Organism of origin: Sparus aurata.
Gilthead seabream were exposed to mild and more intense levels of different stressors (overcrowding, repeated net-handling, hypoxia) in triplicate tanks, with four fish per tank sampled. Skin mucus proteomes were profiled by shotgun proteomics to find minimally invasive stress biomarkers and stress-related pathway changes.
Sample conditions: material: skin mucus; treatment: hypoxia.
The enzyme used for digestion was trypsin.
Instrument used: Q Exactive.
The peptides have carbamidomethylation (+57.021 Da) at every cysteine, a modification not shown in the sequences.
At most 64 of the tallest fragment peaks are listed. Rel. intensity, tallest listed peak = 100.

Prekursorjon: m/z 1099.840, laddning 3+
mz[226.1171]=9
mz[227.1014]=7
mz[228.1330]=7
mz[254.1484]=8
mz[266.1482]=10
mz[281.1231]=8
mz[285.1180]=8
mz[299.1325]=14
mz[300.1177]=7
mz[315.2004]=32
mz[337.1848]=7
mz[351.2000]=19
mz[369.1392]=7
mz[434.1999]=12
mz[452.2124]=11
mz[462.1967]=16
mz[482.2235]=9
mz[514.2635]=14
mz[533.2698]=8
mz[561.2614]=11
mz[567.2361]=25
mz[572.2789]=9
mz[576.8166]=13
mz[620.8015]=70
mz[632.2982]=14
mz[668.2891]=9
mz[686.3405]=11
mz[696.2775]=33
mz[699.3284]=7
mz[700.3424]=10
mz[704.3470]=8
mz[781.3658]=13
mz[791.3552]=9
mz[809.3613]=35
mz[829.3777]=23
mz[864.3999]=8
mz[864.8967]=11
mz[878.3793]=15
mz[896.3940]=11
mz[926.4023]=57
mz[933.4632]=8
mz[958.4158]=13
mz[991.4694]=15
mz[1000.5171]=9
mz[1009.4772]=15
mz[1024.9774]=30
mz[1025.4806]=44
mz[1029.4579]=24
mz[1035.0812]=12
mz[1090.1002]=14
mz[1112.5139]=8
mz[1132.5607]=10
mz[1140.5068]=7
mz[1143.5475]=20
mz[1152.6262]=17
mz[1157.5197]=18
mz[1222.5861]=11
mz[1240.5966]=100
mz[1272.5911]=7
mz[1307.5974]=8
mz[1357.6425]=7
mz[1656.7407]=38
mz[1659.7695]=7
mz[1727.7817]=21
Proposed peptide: SLTTGESGYIPSNYVAPSDSIQAEEWYFGK via the M+1 peak
Probability correct: 0.90
PTMs: none | Share of listed intensity explained: 32% | Cleavages seen: 13 of 29
Peak identities: {"281.1231": "int PSN-H2O", "299.1325": "int PSN", "300.1177": "int PSD", "351.2000": "y3+", "462.1967": "int PSNY", "514.2635": "y4+", "561.2614": "int PSNYV", "632.2982": "int PSNYVA", "700.3424": "y5+", "829.3777": "y6+", "864.3999": "y15++", "864.8967": "y15++ M+1", "878.3793": "b9-H2O+", "896.3940": "b9+", "958.4158": "y7+", "991.4694": "b10-H2O+", "1009.4772": "b10+", "1029.4579": "y8+", "1140.5068": "y9-NH3+", "1157.5197": "y9+", "1307.5974": "b13+", "1357.6425": "y11+", "1656.7407": "y14+", "1727.7817": "y15+"}